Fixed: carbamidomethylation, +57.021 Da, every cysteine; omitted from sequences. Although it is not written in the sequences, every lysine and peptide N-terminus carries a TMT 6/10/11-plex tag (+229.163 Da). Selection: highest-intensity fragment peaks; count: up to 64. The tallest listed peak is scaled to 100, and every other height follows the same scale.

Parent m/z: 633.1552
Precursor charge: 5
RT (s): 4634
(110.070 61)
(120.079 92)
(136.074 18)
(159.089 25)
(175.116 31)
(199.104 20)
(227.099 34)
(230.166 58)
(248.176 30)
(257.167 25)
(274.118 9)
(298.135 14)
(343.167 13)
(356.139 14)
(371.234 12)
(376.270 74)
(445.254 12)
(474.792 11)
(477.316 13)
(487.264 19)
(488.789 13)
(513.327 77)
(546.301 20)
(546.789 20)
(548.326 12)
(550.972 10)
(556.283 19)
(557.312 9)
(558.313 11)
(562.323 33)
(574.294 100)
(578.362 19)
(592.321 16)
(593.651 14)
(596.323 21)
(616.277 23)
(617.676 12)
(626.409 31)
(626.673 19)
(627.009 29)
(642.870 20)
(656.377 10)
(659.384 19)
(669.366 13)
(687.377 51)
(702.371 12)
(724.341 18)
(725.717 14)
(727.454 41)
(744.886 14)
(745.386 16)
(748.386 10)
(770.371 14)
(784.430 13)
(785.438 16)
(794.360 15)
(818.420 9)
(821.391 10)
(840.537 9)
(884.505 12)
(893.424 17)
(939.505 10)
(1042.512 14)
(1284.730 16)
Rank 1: EAGSIPEELHKEVPEAFLTLHK
Assignment confidence: almost certain
Alternative assignments: none close
Modified residues: only the fixed ones
Formula: C136[13C]12H236N31[15N]3O41
Intensity explained: 63%
Organism: Mus musculus
Neutral mass: 3160.740 Da
Peak identities:
110.070,imm(H)
120.079,imm(F)
199.104,int(PE-CO)
227.099,int(PE)
230.166,whole tag
257.167,y2²⁺
298.135,int(PEA)
356.139,int(PEE)
376.270,y1
487.264,b3
513.327,y2
546.301,a4
556.283,b4-H2O
574.294,b4
593.651,b12³⁺
626.409,y3
626.673,b13³⁺
627.009,b13³⁺ isotope
642.870,y9²⁺
659.384,a5
669.366,b5-H2O
687.377,b5
725.717,b16³⁺
727.454,y4
784.430,b6
840.537,y5
939.505,b13²⁺
1042.512,b8
1284.730,y9

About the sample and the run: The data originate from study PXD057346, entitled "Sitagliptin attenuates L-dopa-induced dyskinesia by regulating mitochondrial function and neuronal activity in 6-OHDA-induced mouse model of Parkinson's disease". Species sampled: Mus musculus. enzyme=trypsin. Spectra were recorded on Orbitrap Exploris 240 using HCD fragmentation.